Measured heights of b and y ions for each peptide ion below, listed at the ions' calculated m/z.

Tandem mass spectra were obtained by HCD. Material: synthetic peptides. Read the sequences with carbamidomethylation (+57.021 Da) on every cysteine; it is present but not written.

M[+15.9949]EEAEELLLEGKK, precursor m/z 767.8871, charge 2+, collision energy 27
147.113 / 19 <y1+>
275.208 / 7 <y2+>
277.085 / 98 <b2+>
332.229 / 58 <y3+>
406.128 / 100 <b3+>
461.272 / 52 <y4+>
477.165 / 41 <b4+>
529.808 / 1 <y9++>
565.327 / 4 <y10++>
574.356 / 59 <y5+>
606.208 / 23 <b5+>
629.848 / 22 <y11++>
687.440 / 51 <y6+>
694.369 / 7 <y12++>
735.250 / 21 <b6+>
800.524 / 46 <y7+>
848.334 / 24 <b7+>
929.567 / 57 <y8+>
961.418 / 23 <b8+>
1058.609 / 69 <y9+>
1074.502 / 11 <b9+>
1129.646 / 97 <y10+>
1203.545 / 9 <b10+>
1258.689 / 75 <y11+>
1260.566 / 2 <b11+>
1387.731 / 12 <y12+>

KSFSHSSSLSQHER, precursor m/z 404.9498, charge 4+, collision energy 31
175.119 / 36 <y1+>
216.134 / 10 <b2+>
221.114 / 30 <y3++>
294.150 / 13 <b5++>
304.162 / 52 <y2+>
328.659 / 27 <y5++>
385.201 / 18 <y6++>
389.855 / 27 <y10+++>
418.866 / 18 <y11+++>
428.717 / 18 <y7++>
441.220 / 100 <y3+>
467.888 / 13 <y12+++>
472.233 / 32 <y8++>
496.899 / 64 <y13+++>
515.749 / 42 <y9++>
569.279 / 39 <y4+>
584.279 / 27 <y10++>
627.795 / 19 <y11++>
656.311 / 85 <y5+>
657.315 / 23 <b12++>
769.395 / 12 <y6+>
943.459 / 10 <y8+>
1030.491 / 17 <y9+>

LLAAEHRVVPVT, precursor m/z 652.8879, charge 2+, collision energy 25
120.066 / 2 <y1+>
219.134 / 2 <y2+>
227.175 / 16 <b2+>
298.213 / 9 <b3+>
316.187 / 100 <y3+>
369.250 / 4 <b4+>
396.230 / 2 <b7++>
404.245 / 1 <y7++>
415.255 / 6 <y4+>
445.764 / 7 <b8++>
495.298 / 41 <b9++>
498.292 / 3 <b5+>
504.285 / 7 <y9++>
539.804 / 32 <y10++>
543.825 / 21 <b10++>
593.359 / 71 <b11++>
596.346 / 11 <y11++>
635.351 / 4 <b6+>
670.425 / 6 <y6+>
791.452 / 2 <b7+>
807.484 / 12 <y7+>
890.521 / 6 <b8+>
936.526 / 9 <y8+>
989.589 / 91 <b9+>
1007.563 / 9 <y9+>
1078.600 / 19 <y10+>
1185.710 / 1 <b11+>

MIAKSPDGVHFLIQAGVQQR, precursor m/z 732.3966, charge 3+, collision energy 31
175.119 / 32 <y1+>
245.132 / 57 <b2+>
316.169 / 28 <b3+>
431.236 / 11 <y3+>
444.264 / 12 <b4+>
518.766 / 76 <b10++>
530.305 / 8 <y4+>
531.296 / 26 <b5+>
587.326 / 62 <y5+>
592.300 / 62 <b11++>
648.842 / 68 <b12++>
648.862 / 68 <y11++>
658.363 / 67 <y6+>
705.384 / 16 <b13++>
726.907 / 18 <y13++>
769.413 / 22 <b14++>
786.422 / 98 <y7+>
804.932 / 8 <b15++>
832.947 / 58 <y15++>
833.443 / 55 <b16++>
876.463 / 77 <y16++>
899.506 / 100 <y8+>
940.510 / 39 <y17++>
976.029 / 60 <y18++>
1012.590 / 63 <y9+>
1159.658 / 45 <y10+>
1296.717 / 18 <y11+>

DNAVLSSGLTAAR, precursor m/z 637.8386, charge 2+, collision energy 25
175.119 / 3 <y1+>
230.077 / 37 <b2+>
246.156 / 3 <y2+>
301.114 / 100 <b3+>
317.193 / 5 <y3+>
400.183 / 58 <b4+>
418.241 / 9 <y4+>
438.251 / 2 <y9++>
487.785 / 1 <y10++>
513.267 / 14 <b5+>
523.304 / 2 <y11++>
531.325 / 4 <y5+>
580.325 / 1 <y12++>
588.346 / 21 <y6+>
600.299 / 4 <b6+>
675.378 / 27 <y7+>
687.331 / 1 <b7+>
762.410 / 77 <y8+>
875.495 / 100 <y9+>
958.484 / 1 <b10+>
974.563 / 20 <y10+>
1045.600 / 5 <y11+>

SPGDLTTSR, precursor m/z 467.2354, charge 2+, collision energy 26
175.119 / 2 <y1+>
185.092 / 17 <b2+>
242.114 / 5 <b3+>
262.151 / 2 <y2+>
289.169 / 1 <y5++>
346.682 / 1 <y6++>
357.140 / 13 <b4+>
363.199 / 8 <y3+>
375.193 / 1 <y7++>
423.719 / 100 <y8++>
464.246 / 29 <y4+>
470.225 / 5 <b5+>
571.272 / 1 <b6+>
577.330 / 20 <y5+>
672.320 / 1 <b7+>
692.357 / 12 <y6+>
749.379 / 49 <y7+>
759.352 / 1 <b8+>
846.432 / 3 <y8+>

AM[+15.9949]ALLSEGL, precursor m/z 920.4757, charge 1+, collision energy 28
189.123 / 2 <y2+>
219.080 / 22 <b2+>
290.117 / 84 <b3+>
318.166 / 4 <y3+>
403.201 / 100 <b4+>
405.198 / 7 <y4+>
516.285 / 43 <b5+>
518.282 / 13 <y5+>
603.317 / 12 <b6+>
631.366 / 4 <y6+>
702.403 / 5 <y7+>
732.360 / 10 <b7+>
789.381 / 5 <b8+>

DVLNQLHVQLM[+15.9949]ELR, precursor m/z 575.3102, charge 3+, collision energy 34
175.119 / 21 <y1+>
215.103 / 88 <b2+>
288.203 / 38 <y2+>
328.187 / 10 <b3+>
417.246 / 11 <y3+>
521.279 / 52 <y8++>
564.281 / 16 <y4+>
577.821 / 21 <y9++>
641.850 / 11 <y10++>
677.365 / 20 <y5+>
698.872 / 76 <y11++>
755.414 / 100 <y12++>
805.424 / 49 <y6+>
904.492 / 46 <y7+>
1041.551 / 44 <y8+>
1154.635 / 11 <y9+>
1282.694 / 3 <y10+>

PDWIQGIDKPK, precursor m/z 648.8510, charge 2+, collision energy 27
147.113 / 48 <y1+>
213.087 / 34 <b2+>
244.166 / 32 <y2+>
372.261 / 28 <y3+>
399.166 / 56 <b3+>
487.287 / 10 <y4+>
512.250 / 22 <b4+>
527.272 / 5 <b9++>
542.811 / 49 <y9++>
600.325 / 17 <y10++>
640.309 / 100 <b5+>
657.393 / 53 <y6+>
697.330 / 7 <b6+>
785.452 / 50 <y7+>
810.414 / 7 <b7+>
898.536 / 27 <y8+>
925.441 / 19 <b8+>
1053.536 / 13 <b9+>
1084.615 / 18 <y9+>
1199.642 / 11 <y10+>

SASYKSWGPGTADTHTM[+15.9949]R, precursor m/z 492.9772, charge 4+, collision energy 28
159.076 / 43 <b2+>
175.119 / 4 <y1+>
280.634 / 5 <y4++>
322.154 / 4 <y2+>
331.158 / 26 <y5++>
368.170 / 27 <y10+++>
387.177 / 5 <y11+++>
423.202 / 10 <y3+>
424.190 / 8 <y7++>
449.203 / 3 <y12+++>
474.714 / 11 <y8++>
503.225 / 23 <y9++>
520.912 / 20 <y14+++>
551.751 / 32 <y10++>
560.261 / 6 <y4+>
575.267 / 15 <y15+++>
580.262 / 32 <y11++>
598.930 / 11 <b17+++>
604.277 / 100 <y16+++>
624.299 / 7 <b6+>
627.956 / 10 <y17+++>
673.301 / 9 <y12++>
716.817 / 20 <y13++>
780.865 / 7 <y14++>
847.373 / 3 <y7+>
867.400 / 6 <b8+>

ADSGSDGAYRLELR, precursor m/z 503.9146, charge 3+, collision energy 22
175.119 / 1 <y1+>
187.071 / 15 <b2+>
274.103 / 2 <b3+>
288.203 / 2 <y2+>
331.125 / 1 <b4+>
418.157 / 1 <b5+>
425.251 / 1 <y6++>
460.769 / 1 <y7++>
489.280 / 8 <y8++>
546.793 / 9 <y9++>
590.309 / 17 <y10++>
618.820 / 25 <y11++>
662.336 / 100 <y12++>
719.850 / 19 <y13++>

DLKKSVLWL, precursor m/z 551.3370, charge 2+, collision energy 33
132.102 / 50 <y1+>
229.118 / 26 <b2+>
318.181 / 72 <y2+>
357.213 / 7 <b3+>
392.750 / 9 <b7++>
437.281 / 8 <y7++>
485.308 / 15 <b4+>
485.790 / 43 <b8++>
493.823 / 24 <y8++>
572.340 / 12 <b5+>
671.409 / 27 <b6+>
745.461 / 17 <y6+>
784.493 / 100 <b7+>
873.556 / 27 <y7+>
970.572 / 24 <b8+>